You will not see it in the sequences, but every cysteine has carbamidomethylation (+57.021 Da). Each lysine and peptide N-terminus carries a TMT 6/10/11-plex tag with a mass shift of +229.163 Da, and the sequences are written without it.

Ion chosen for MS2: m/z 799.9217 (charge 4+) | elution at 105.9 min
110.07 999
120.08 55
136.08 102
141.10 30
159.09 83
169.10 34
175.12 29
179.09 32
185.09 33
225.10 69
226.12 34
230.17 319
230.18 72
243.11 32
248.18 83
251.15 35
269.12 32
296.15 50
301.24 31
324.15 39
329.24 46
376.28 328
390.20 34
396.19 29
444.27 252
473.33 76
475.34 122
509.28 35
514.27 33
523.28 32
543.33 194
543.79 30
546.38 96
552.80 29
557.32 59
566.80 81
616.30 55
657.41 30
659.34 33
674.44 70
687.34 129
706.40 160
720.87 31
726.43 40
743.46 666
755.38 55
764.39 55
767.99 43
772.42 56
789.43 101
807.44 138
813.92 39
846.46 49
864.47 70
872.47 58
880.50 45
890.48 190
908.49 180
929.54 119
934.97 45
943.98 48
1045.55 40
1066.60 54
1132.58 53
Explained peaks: [(110.07, "imm. H"), (136.08, "imm. Y"), (141.10, "PA-28 internal"), (159.09, "imm. W"), (169.10, "PA internal"), (185.09, "SP internal"), (225.10, "HS internal"), (226.12, "PAG internal"), (230.17, "intact tag"), (243.11, "QN internal"), (251.15, "LH internal"), (269.12, "S(-h2o)QA internal"), (296.15, "HW-28 internal"), (301.24, "a1"), (324.15, "HW internal"), (329.24, "b1"), (376.28, "y1"), (444.27, "b2"), (475.34, "y2"), (514.27, "b7-18(2+)"), (523.28, "b7(2+)"), (543.33, "b3"), (546.38, "y3"), (566.80, "b8(2+)"), (657.41, "y4-17"), (674.44, "y4"), (706.40, "b4"), (720.87, "b12-18(2+)"), (726.43, "y5-17"), (743.46, "y5"), (764.39, "b13-18(2+)"), (789.43, "b5-18"), (807.44, "b5"), (813.92, "b14-18(2+)"), (880.50, "a6"), (890.48, "b6-18"), (908.49, "b6"), (929.54, "y6"), (934.97, "b16-18(2+)"), (943.98, "b16(2+)"), (1045.55, "b7"), (1066.60, "y7"), (1132.58, "b8")]
Top candidate: VDVYTTHSPAGTSVQNMLHWS(-h2o)QAVK - 0.90
Formula: C137[13C]8H224N36[15N]2O41S | Theoretical neutral mass: 3195.6541 Da | Mass error: +1.1 ppm | Matched intensity: 82% | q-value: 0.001 | Protein match: Lysosomal acid lipase/cholesteryl ester hydrolase (LIPA, P38571) | Position in protein: 277-301 | Protein's organism: Homo sapiens | Measured neutral mass: 3195.658 Da | Order not shown by the fragments: P9-N16, M17-L18

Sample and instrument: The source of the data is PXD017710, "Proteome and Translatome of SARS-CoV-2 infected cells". The analysed material came from Homo sapiens. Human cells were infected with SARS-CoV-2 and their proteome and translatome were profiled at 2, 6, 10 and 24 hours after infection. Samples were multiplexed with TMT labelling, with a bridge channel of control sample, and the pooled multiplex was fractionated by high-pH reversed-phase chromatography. Conditions of this sample: run type: fraction series; material: cells; fraction: 8. Proteolytic enzyme: trypsin. These are HCD spectra acquired on Q Exactive HF.